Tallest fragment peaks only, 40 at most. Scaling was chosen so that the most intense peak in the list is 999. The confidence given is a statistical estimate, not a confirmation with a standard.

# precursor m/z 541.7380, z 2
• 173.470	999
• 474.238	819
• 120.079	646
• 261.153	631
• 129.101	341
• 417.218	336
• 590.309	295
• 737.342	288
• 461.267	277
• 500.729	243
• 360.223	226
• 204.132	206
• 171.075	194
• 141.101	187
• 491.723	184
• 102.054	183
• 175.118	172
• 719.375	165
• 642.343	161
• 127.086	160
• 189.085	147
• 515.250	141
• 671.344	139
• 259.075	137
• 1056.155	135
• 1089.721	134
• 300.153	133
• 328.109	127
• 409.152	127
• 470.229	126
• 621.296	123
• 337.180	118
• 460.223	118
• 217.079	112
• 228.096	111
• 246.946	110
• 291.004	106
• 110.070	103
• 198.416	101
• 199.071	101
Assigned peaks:
mz,ion
204.132,y2
261.153,y3
360.223,y4
461.267,y5
590.309,y6
737.342,y7
217.079,b2
129.101,y1-H2O
199.071,b2-H2O
328.109,b3-H2O
102.054,a1
189.085,a2
Peptide candidates:
  ESEM(ox)ETVGGK	0.99
Modifications: oxidation on M4 | Calculated monoisotopic mass: 1081.4598 Da | Mass error: +1.6 ppm | Share of listed intensity explained: 32% | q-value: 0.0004 | Measured neutral mass: 1081.461 Da | Residues whose order the peaks leave open: E1-S2, G9-K10

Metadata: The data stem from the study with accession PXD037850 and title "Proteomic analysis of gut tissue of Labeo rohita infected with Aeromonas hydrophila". Biological source: Labeo rohita. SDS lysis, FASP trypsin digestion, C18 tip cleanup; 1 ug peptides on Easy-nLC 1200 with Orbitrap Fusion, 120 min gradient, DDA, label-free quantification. Conditions of this sample: material: intestine tissue; treatment: vehicle (PBS injection); time: 48 hours post infection. Proteins were proteolysed with trypsin. Setup: Orbitrap Fusion, HCD.